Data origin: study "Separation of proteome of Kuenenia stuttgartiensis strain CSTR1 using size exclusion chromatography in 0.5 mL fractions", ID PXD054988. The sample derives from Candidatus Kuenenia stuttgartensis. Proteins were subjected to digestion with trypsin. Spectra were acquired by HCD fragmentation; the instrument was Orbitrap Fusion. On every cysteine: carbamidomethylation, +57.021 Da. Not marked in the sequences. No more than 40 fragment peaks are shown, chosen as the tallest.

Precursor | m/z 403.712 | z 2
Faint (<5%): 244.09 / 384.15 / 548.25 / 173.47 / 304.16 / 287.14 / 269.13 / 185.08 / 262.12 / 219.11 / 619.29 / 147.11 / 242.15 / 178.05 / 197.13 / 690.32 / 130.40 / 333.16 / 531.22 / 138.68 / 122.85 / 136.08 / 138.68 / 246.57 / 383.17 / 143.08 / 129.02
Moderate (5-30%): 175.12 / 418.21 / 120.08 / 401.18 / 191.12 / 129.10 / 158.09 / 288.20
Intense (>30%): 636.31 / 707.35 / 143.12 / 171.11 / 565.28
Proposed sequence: VAAFNER 99%
Modifications: none
Chemical formula: C35H55N11O11
Theoretical neutral mass: 805.4083 Da
Share of listed intensity explained: 87%
Bonds covered: 6 of 6
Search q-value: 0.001
Protein match: 2,3-bisphosphoglycerate-independent phosphoglycerate mutase 1 (apgM1, Q1Q1J1)
Organism: Kuenenia stuttgartiensis
Neutral mass: 805.409 Da
Assigned peaks:
immonium F	120.08
int AA	143.08
a2	143.12
y1-NH3	158.09
b2	171.11
y1	175.12
int AF-CO	191.12
int AF	219.11
b3	242.15
int NE	244.09
int FN	262.12
y2-NH3	287.14
y2	304.16
int AFN	333.16
y3-NH3	401.18
y3	418.21
y4-NH3	548.25
y4	565.28
y5-NH3	619.29
y5	636.31
y6-NH3	690.32
y6	707.35